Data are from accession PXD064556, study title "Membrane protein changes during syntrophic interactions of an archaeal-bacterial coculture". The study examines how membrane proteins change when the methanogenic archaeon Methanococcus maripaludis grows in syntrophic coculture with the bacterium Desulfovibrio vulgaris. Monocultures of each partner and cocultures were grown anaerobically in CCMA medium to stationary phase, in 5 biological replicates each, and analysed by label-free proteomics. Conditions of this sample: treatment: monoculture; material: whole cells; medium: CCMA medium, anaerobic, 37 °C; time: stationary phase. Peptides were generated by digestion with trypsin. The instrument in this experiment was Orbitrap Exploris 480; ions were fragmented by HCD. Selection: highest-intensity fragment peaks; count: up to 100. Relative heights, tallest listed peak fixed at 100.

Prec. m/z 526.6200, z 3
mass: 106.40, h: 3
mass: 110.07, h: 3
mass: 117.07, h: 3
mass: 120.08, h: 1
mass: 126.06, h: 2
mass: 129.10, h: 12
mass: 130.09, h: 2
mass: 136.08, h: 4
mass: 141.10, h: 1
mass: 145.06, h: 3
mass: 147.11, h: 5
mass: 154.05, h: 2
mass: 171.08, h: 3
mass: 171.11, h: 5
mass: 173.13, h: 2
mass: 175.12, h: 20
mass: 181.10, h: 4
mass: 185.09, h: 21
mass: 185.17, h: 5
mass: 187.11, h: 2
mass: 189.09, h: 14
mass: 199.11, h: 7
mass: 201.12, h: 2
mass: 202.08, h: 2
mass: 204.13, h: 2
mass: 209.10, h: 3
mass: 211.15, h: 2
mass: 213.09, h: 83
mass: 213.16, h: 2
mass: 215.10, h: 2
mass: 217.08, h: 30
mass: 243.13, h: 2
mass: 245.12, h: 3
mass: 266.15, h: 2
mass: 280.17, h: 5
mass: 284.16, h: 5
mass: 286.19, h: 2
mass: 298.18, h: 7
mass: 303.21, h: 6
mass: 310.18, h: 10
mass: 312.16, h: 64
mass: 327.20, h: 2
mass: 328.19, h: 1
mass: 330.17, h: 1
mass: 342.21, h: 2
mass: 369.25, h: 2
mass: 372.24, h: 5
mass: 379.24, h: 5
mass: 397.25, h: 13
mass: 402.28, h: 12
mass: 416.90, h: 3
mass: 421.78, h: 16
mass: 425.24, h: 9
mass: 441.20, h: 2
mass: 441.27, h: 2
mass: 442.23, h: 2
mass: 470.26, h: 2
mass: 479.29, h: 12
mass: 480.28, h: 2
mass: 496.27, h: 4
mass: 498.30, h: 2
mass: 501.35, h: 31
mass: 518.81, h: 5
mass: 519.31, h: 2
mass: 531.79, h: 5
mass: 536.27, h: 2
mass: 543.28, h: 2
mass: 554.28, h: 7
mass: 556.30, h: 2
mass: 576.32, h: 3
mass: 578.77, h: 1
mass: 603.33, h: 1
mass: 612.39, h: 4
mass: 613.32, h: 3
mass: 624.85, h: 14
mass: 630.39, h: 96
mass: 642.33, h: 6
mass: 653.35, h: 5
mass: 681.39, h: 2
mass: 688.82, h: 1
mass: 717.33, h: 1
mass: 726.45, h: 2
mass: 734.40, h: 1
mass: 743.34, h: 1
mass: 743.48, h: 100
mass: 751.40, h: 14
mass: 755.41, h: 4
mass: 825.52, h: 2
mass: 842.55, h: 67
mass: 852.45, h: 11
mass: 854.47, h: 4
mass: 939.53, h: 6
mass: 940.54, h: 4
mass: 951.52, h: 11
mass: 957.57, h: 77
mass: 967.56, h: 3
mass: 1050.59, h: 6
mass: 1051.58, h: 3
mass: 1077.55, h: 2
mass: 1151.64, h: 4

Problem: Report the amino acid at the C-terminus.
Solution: Lysine, K.

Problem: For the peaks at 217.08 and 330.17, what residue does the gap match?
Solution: Here the gap is 113.09, a match for leucine or isoleucine (L/I) with its residue mass of 113.08.

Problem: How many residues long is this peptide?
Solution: 14 residues.

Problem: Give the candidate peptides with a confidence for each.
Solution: SEIPTVVTPTKDYK - 0.99

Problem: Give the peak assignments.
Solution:
ion	m/z
y1	147.11
y2	310.18
y6	751.40
y7	852.45
y8	951.52
y9	1050.59
y10	1151.64
y10++	576.32
y11++	624.85
y11+++	416.90
y12++	681.39
b2	217.08
b3	330.17
y1-H2O	129.10
y1-NH3	130.09
y4-NH3	536.27
b3-H2O	312.16
a2	189.09
int(PTV-H2O)	280.17
int(PTV)	298.18
int(PTK)	327.20
int(PTVV)	397.25
int(PTKD)	442.23
int(PTVVT)	498.30
Imm-Y	136.08